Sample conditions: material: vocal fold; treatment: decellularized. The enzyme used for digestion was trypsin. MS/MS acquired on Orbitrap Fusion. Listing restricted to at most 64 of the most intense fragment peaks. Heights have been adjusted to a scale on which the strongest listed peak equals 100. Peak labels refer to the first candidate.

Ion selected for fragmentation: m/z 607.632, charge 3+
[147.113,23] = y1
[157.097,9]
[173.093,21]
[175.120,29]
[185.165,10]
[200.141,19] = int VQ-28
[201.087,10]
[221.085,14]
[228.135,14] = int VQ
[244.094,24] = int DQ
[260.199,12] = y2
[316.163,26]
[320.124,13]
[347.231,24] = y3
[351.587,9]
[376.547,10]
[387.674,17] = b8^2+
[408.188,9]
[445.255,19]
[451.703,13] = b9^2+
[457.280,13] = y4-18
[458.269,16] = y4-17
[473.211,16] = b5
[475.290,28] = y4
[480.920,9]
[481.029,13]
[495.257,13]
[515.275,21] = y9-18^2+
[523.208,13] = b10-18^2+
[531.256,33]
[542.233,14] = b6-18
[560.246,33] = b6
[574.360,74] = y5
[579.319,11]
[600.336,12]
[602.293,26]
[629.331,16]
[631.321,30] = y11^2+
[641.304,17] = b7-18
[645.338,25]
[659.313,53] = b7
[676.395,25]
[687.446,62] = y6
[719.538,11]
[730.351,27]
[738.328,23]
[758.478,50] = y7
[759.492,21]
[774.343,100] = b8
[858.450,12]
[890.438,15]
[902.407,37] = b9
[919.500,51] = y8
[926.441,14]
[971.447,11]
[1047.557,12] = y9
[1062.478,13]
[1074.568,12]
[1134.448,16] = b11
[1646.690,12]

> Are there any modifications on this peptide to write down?
Yes. What should be reported: carboxymethylation on C10.

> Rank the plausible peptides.
- GSRGDSVDQC(cm)ALVQSIK | 99%

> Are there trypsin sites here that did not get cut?
1, located after R3.